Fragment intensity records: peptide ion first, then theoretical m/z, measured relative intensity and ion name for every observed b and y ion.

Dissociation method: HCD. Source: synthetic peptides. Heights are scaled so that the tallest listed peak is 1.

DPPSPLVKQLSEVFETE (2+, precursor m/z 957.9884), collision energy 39
148.060 | 0.70 (y1)
213.087 | 1.00 (b2)
249.108 | 0.94 (y2)
310.140 | 0.44 (b3)
397.172 | 0.46 (b4)
481.769 | 0.04 (b9(2+))
494.225 | 0.03 (b5)
525.219 | 0.03 (y4)
538.311 | 0.03 (b10(2+))
581.827 | 0.03 (b11(2+))
607.309 | 0.09 (b6)
646.348 | 0.07 (b12(2+))
706.377 | 0.41 (b7)
769.417 | 0.02 (b14(2+))
834.472 | 0.06 (b8)
962.531 | 0.07 (b9)
1075.615 | 0.05 (b10)
1162.647 | 0.03 (b11)
1291.689 | 0.06 (b12)

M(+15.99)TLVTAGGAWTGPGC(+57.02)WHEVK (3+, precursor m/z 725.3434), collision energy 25
147.113 | 0.09 (y1)
246.181 | 0.06 (y2)
249.090 | 0.35 (b2)
362.174 | 0.20 (b3)
461.243 | 0.07 (b4)
506.737 | 0.07 (y8(2+))
535.248 | 0.11 (y9(2+))
585.772 | 0.09 (y10(2+))
771.351 | 0.33 (y14(2+))
806.870 | 0.49 (y15(2+))
857.394 | 1.00 (y16(2+))
858.393 | 0.09 (y6)
906.928 | 0.93 (y17(2+))
963.470 | 0.51 (y18(2+))
1012.467 | 0.08 (y8)
1069.488 | 0.30 (y9)
1170.536 | 0.11 (y10)

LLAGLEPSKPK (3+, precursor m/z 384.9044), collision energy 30
147.113 | 0.30 (y1)
227.175 | 0.16 (b2)
244.166 | 0.36 (y2)
278.676 | 0.12 (y5(2+))
343.198 | 0.07 (y6(2+))
355.234 | 0.10 (b4)
372.261 | 0.05 (y3)
428.250 | 0.11 (y8(2+))
459.293 | 0.06 (y4)
463.769 | 0.13 (y9(2+))
556.345 | 1.00 (y5)
685.388 | 0.21 (y6)
855.493 | 0.10 (y8)
926.531 | 0.04 (y9)

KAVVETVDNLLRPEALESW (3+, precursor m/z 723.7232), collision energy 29
200.139 | 0.07 (b2)
205.097 | 1.00 (y1)
292.129 | 0.80 (y2)
421.172 | 0.04 (y3)
527.319 | 0.10 (b5)
628.366 | 0.04 (b6)
669.891 | 0.26 (b12(2+))
782.938 | 0.13 (b14(2+))
818.457 | 0.35 (b15(2+))
831.388 | 0.04 (y7)
842.462 | 0.05 (b8)
874.999 | 0.47 (b16(2+))
939.520 | 0.86 (b17(2+))
956.505 | 0.09 (b9)
983.036 | 0.49 (b18(2+))
987.489 | 0.06 (y8)
1069.589 | 0.05 (b10)
1100.573 | 0.04 (y9)
1182.673 | 0.04 (b11)
1338.774 | 0.07 (b12)

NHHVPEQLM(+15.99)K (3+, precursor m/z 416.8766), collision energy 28
147.113 | 0.07 (y1)
195.088 | 0.05 (b3(2+))
204.120 | 0.01 (y3(2+))
244.622 | 0.06 (b4(2+))
252.109 | 0.26 (b2)
268.149 | 0.01 (y4(2+))
293.148 | 0.04 (b5(2+))
294.148 | 0.09 (y2)
357.670 | 0.08 (b6(2+))
381.197 | 1.00 (y6(2+))
389.168 | 0.89 (b3)
407.232 | 0.12 (y3)
421.699 | 0.14 (b7(2+))
430.731 | 0.02 (y7(2+))
478.241 | 0.06 (b8(2+))
488.236 | 0.41 (b4)
499.260 | 0.02 (y8(2+))
535.291 | 0.14 (y4)
567.790 | 0.03 (y9(2+))
585.289 | 0.01 (b5)
664.333 | 0.13 (y5)
714.332 | 0.02 (b6)
761.386 | 0.24 (y6)
842.390 | 0.02 (b7)
860.455 | 0.01 (y7)
955.474 | 0.01 (b8)

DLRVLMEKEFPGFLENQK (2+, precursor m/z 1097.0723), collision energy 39
147.113 | 0.94 (y1)
229.118 | 0.72 (b2)
275.171 | 0.40 (y2)
385.219 | 0.67 (b3)
389.214 | 0.72 (y3)
484.288 | 0.29 (b4)
518.257 | 0.62 (y4)
597.372 | 0.33 (b5)
631.334 | 0.29 (b10(2+))
631.341 | 0.29 (y5)
728.412 | 0.48 (b6)
778.409 | 0.27 (y6)
857.455 | 1.00 (b7)
932.484 | 0.58 (y8)
985.550 | 0.55 (b8)
1114.593 | 0.81 (b9)
1261.661 | 0.31 (b10)

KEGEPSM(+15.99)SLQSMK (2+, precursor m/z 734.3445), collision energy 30
147.113 | 0.37 (y1)
258.145 | 0.14 (b2)
278.153 | 0.23 (y2)
365.185 | 0.29 (y3)
444.209 | 0.52 (b4)
493.244 | 0.14 (y4)
512.744 | 0.18 (y9(2+))
595.772 | 0.15 (b11(2+))
670.297 | 0.36 (y12(2+))
693.360 | 0.24 (y6)
1024.480 | 1.00 (y9)
1103.504 | 0.17 (b10)
1210.544 | 0.23 (y11)
1339.587 | 0.19 (y12)

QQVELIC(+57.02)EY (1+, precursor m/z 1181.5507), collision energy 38
182.081 | 0.05 (y1)
257.124 | 1.00 (b2)
356.193 | 0.35 (b3)
471.154 | 0.12 (y3)
485.235 | 0.33 (b4)
598.320 | 0.11 (b5)